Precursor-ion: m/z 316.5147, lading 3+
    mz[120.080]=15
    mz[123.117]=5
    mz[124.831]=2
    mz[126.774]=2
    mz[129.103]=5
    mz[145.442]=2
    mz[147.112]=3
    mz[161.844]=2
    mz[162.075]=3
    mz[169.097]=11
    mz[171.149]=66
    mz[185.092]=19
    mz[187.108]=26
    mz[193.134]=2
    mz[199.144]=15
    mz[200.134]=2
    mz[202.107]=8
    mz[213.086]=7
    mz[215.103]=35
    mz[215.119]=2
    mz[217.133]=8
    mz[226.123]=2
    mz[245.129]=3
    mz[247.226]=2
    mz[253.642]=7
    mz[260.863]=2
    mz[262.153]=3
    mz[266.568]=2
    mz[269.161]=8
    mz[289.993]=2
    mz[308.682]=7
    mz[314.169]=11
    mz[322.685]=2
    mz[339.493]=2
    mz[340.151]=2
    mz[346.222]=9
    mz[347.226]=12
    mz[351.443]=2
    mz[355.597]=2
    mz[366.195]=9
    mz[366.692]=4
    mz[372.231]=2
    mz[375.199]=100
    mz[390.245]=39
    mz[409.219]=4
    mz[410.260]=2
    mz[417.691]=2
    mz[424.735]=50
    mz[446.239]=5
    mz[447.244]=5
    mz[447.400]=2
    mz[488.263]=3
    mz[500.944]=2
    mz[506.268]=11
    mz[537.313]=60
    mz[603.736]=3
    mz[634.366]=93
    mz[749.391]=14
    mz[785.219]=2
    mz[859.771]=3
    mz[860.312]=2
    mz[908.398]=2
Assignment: VVDPFSRK
How sure: 99%
Molecular formula: C43H70N12O12
Calculated monoisotopic mass: 946.5236 Da
Error: -1.4 ppm
Explained intensity: 81%
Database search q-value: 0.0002
Precursor neutral mass: 946.522 Da
Ions assigned:
147.112 → y1
390.245 → y3
537.313 → y4
269.161 → y4^2
634.366 → y5
749.391 → y6
375.199 → y6^2
424.735 → y7^2
199.144 → b2
314.169 → b3
129.103 → y1-H2O
372.231 → y3-H2O
308.682 → y5-H2O^2
366.195 → y6-H2O^2
171.149 → a2
185.092 → int DP-CO
187.108 → int VD-CO
213.086 → int DP
215.103 → int VD
217.133 → int PF-CO
245.129 → int PF
488.263 → int PFSR
120.080 → imm F

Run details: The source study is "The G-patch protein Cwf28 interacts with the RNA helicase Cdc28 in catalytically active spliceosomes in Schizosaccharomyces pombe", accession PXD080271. The sample under study is from Schizosaccharomyces pombe. The sample: strain: h- cwf28-TAP::KanMX4; genotype: Cwf28 C-terminally TAP-tagged; material: tandem affinity purification eluate from cells; treatment: bait: Cwf28-TAP; medium: YE + 5S, 32 °C; extract: tandem affinity purification, tryptic digest. The digest was prepared with trypsin. Instrument = LTQ Orbitrap Elite; fragmentation = HCD.